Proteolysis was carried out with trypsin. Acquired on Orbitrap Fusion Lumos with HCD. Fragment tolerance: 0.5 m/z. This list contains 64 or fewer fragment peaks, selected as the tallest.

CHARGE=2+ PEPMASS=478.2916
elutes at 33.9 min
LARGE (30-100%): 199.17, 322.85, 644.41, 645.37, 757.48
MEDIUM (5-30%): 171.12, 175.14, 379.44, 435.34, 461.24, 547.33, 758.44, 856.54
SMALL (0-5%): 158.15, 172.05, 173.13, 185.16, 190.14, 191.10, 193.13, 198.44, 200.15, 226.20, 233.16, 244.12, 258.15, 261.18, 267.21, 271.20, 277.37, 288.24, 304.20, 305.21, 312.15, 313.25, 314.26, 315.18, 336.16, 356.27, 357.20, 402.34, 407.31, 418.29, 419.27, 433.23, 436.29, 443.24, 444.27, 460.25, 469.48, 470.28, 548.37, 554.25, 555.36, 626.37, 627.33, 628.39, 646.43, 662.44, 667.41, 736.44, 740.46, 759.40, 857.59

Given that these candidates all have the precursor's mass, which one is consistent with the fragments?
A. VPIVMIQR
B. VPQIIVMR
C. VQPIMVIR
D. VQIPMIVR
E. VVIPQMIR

Answer: E
Number of matched b and y ions: 5 for A, 3 for B, 3 for C, 2 for D and 11 for E.

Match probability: 99%
Peak assignments: y5 = 644.41, y5 13C = 645.37, b2 = 199.17, y5^2 = 322.85, y6 = 757.48, a2 = 171.12, y6 13C = 758.44, y1 = 175.14, y4 = 547.33, y7 = 856.54, y6^2 = 379.44, y2-NH3 = 271.20, y3 = 419.27, y5-NH3 = 627.33, b3 = 312.15, y7 13C = 857.59, y4 13C = 548.37, y5-NH3 13C = 628.39